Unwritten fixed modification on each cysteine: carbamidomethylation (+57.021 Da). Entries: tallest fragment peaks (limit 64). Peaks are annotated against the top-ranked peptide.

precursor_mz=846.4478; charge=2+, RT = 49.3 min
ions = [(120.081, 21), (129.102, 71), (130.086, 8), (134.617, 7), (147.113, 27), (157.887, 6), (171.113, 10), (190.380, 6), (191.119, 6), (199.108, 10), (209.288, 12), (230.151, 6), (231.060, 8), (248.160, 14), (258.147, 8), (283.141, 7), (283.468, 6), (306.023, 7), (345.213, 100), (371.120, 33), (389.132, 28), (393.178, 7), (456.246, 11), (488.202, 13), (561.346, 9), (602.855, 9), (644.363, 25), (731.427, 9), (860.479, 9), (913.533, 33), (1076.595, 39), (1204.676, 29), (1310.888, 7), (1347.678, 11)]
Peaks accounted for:
129.102 → y1-H2O
130.086 → y1-NH3
147.113 → y1
171.113 → GL internal
199.108 → PT internal
230.151 → y2-H2O
231.060 → b2
248.160 → y2
258.147 → TGV internal
345.213 → y3
371.120 → b4-H2O
389.132 → b4
456.246 → y4-H2O
488.202 → b5
602.855 → y11 2+
644.363 → y6
731.427 → y14 2+
913.533 → y9
1076.595 → y10
1204.676 → y11
1347.678 → b13
Leading candidate: DDTGVKYGLVGLEPTK
Certainty: 0.99
Chemical formula: C75H122N18O26
Precursor mass error: +1.9 ppm
Share of listed intensity explained: 82%
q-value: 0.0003
Protein: SPRY domain-containing protein 4 (SPRYD4, Q8WW59)
Position in protein: 48-63

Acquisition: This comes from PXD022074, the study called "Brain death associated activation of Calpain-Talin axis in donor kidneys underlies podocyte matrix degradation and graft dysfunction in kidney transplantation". The sample was prepared from Homo sapiens. Recorded for this sample: run type: fraction series; material: kidney cortex biopsy, pooled; fraction: gel slice 20. The digesting enzyme was trypsin. The peptides were measured on Q Exactive HF.